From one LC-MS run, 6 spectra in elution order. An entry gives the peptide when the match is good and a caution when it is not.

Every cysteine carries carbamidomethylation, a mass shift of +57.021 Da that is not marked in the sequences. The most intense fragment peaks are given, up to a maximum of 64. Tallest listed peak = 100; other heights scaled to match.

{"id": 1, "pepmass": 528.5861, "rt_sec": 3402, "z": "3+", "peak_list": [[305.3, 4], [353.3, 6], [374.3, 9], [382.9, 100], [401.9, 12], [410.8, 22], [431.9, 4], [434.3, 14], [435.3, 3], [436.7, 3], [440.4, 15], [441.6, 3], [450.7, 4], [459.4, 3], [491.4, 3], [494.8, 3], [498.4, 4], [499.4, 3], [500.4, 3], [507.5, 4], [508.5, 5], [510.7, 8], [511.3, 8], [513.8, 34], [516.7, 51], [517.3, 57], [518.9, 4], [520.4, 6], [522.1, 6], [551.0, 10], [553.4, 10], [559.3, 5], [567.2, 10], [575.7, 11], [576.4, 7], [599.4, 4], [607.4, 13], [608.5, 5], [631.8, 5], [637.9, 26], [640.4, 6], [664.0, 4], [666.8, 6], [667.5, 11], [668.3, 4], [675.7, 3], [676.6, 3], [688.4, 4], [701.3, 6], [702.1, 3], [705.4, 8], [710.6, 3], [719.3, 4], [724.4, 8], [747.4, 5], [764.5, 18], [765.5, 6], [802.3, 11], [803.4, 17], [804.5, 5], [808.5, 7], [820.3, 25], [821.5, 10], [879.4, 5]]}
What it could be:
  QHFYEDPNLEASK[Label:13C(6)], 0.99
Modified residues: a heavy SILAC label on K13
Molecular formula: C64[13C]6H100N18O24
Bonds covered: 4 of 12
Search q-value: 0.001
Source protein: Midasin (MDN1, Q12019)
Fragment ions: {"382.9": "y_7²⁺", "401.9": "b_6-H2O²⁺", "410.8": "b_6²⁺", "440.4": "y_4 or y_8²⁺", "516.7": "b_8²⁺", "553.4": "y_5", "559.3": "b_4-NH3", "667.5": "y_6", "688.4": "b_5-NH3", "705.4": "b_5", "764.5": "y_7", "765.5": "y_7 13C", "803.4": "b_6-NH3", "804.5": "b_6-NH3 13C", "820.3": "b_6", "821.5": "b_6 13C"}

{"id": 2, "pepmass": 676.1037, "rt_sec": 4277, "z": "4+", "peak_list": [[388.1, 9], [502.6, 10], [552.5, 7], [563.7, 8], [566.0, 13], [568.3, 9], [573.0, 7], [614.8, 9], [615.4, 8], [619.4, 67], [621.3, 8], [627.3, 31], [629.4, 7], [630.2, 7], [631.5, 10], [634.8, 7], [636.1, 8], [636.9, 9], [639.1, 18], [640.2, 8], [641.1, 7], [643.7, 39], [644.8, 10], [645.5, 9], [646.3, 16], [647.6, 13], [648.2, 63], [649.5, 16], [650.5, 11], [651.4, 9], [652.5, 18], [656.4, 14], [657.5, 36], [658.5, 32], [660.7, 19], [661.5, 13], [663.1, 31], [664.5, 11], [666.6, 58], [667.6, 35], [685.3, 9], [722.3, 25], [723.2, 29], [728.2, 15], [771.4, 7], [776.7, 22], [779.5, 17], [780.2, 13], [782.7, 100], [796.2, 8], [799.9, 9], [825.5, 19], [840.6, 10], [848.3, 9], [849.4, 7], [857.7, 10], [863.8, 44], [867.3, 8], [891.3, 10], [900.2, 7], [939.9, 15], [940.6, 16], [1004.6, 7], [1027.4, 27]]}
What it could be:
  IN[Deamidated]KYESSPSHIELVVTEKEEAVAK, 0.80
Fragment ions: {"388.1": "y_4 or y_7²⁺", "552.5": "y_10²⁺", "573.0": "b_10²⁺", "627.3": "y_17³⁺", "643.7": "b_17³⁺", "646.3": "y_6", "779.5": "y_14²⁺", "782.7": "y_21³⁺", "799.9": "b_14²⁺", "848.3": "y_15²⁺", "863.8": "y_23³⁺", "900.2": "b_16²⁺", "1004.6": "y_9", "1027.4": "y_19²⁺"}

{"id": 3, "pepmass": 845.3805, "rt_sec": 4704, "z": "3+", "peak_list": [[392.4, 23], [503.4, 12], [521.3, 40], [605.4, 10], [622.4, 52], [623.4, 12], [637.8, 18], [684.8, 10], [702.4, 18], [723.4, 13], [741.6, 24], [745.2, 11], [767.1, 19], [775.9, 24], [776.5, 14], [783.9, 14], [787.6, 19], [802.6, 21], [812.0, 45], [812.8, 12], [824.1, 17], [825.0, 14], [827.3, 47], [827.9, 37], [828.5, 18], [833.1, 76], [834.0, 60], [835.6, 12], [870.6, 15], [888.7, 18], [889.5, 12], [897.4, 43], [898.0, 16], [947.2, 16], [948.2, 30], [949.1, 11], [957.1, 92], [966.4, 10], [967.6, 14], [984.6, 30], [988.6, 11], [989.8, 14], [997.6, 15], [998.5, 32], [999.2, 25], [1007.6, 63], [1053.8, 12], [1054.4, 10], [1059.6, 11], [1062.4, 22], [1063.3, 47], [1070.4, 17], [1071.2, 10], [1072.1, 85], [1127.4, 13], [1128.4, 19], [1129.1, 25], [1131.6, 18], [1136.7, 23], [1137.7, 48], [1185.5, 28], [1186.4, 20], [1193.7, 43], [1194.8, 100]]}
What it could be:
  MINSHPNYSTEEFNELTEMNK[Label:13C(6)], 0.90
Modified residues: a heavy SILAC label on K21
Molecular formula: C101[13C]6H162N28O39S2
Bonds covered: 5 of 20
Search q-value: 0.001
Source protein: Spindle assembly checkpoint component MAD1 (MAD1, P40957)
Fragment ions: {"637.8": "b_11²⁺", "702.4": "b_12²⁺", "723.4": "y_6-H2O", "741.6": "y_6", "767.1": "b_13-H2O²⁺", "775.9": "b_13²⁺", "824.1": "b_14-H2O²⁺", "833.1": "b_14²⁺", "870.6": "y_7", "888.7": "b_15-H2O²⁺", "897.4": "b_15²⁺", "967.6": "y_8-NH3 or y_16-H2O²⁺", "984.6": "y_8", "1131.6": "y_9"}

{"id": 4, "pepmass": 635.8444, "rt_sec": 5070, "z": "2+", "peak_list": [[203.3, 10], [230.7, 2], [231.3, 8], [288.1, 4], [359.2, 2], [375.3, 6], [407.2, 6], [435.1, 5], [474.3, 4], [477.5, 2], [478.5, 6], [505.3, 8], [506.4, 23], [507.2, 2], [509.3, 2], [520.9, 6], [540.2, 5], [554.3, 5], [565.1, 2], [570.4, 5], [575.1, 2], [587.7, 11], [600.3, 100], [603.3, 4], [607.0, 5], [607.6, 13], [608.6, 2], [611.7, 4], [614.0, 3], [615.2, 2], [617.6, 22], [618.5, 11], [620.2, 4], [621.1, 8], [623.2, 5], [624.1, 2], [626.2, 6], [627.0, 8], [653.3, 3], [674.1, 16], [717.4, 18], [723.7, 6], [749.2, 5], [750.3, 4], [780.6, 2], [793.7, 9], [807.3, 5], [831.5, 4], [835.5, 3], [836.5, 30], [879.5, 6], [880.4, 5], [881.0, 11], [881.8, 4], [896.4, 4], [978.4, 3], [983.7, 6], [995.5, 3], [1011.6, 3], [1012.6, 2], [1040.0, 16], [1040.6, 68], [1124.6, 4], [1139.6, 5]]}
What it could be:
  MVGFLNEVVEK[Label:13C(6)], 0.98
Modified residues: a heavy SILAC label on K11
Molecular formula: C51[13C]6H93N13O17S
Bonds covered: 4 of 10
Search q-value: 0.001
Source protein: V-type proton ATPase subunit a, Golgi isoform (STV1, P37296)
Fragment ions: {"203.3": "a_2", "231.3": "b_2", "288.1": "b_3", "407.2": "a_4", "627.0": "precursor-H2O²⁺", "836.5": "y_7", "983.7": "y_8", "1040.6": "y_9", "1139.6": "y_10"}

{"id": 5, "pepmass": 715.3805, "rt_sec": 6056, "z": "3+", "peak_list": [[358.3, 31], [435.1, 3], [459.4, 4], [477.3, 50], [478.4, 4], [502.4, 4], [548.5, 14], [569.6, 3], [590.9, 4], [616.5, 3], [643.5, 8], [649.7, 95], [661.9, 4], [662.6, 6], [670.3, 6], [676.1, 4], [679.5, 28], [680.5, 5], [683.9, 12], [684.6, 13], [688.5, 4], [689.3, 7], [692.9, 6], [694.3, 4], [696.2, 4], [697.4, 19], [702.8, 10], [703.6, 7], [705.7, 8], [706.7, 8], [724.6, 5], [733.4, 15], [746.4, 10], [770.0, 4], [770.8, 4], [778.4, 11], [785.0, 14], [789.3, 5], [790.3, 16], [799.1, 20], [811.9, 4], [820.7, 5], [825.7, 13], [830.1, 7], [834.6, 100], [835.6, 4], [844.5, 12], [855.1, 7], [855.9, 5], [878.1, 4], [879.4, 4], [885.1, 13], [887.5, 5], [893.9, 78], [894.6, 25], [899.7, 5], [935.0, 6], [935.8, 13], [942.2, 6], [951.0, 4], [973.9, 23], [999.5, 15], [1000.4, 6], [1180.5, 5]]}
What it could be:
  K[Label:13C(6)]LEEQNAVDFWVMALPNK[Label:13C(6)], 0.55
Fragment ions: {"477.3": "y_4", "478.4": "y_4 13C", "548.5": "y_5", "590.9": "b_10²⁺", "679.5": "y_6", "680.5": "y_6 13C", "683.9": "b_11²⁺", "733.4": "b_12²⁺", "778.4": "y_7", "799.1": "b_13²⁺", "825.7": "b_14-H2O²⁺", "834.6": "b_14²⁺", "1180.5": "b_10"}

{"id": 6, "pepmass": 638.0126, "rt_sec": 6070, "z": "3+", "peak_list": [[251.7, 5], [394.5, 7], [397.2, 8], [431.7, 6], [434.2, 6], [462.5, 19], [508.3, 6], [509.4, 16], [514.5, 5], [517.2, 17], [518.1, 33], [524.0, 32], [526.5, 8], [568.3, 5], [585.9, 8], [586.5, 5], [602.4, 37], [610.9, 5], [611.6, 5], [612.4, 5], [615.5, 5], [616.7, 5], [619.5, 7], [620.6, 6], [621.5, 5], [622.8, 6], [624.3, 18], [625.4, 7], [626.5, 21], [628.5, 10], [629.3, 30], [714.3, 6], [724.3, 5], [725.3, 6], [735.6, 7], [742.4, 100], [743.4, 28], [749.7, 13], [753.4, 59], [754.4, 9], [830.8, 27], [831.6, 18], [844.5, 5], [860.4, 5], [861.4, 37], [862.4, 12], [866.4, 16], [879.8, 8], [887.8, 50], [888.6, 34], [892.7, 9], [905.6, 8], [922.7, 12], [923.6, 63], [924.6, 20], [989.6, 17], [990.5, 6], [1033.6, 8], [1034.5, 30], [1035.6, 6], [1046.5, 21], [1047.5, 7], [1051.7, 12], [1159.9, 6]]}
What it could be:
  HNYVDILQGIEDDLK[Label:13C(6)]K[Label:13C(6)], 0.35
Fragment ions: {"397.2": "b_3-H2O", "585.9": "y_10²⁺", "629.3": "b_5", "724.3": "b_6-H2O", "725.3": "b_6-NH3", "742.4": "b_6", "743.4": "b_6 13C", "749.7": "y_13²⁺", "830.8": "y_14²⁺", "887.8": "y_15²⁺"}

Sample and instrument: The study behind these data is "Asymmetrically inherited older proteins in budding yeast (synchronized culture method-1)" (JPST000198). The specimen is from Saccharomyces cerevisiae. The study looks for older proteins that are asymmetrically kept by budding yeast mother cells during division. Cells were synchronized in G1 with alpha-factor mating pheromone, then grown through one cycle while newly made proteins were labelled with a stable isotope amino acid. Mother and daughter cells were then separated and analysed in three datasets, each split into fractions. Sample details: material: mother cells; treatment: alpha-factor synchronization; time: one cell cycle after G1 release; fraction: fraction 5. Digestion protease: trypsin. These spectra were measured on LTQ Orbitrap. Fragment tolerance: 0.5 m/z.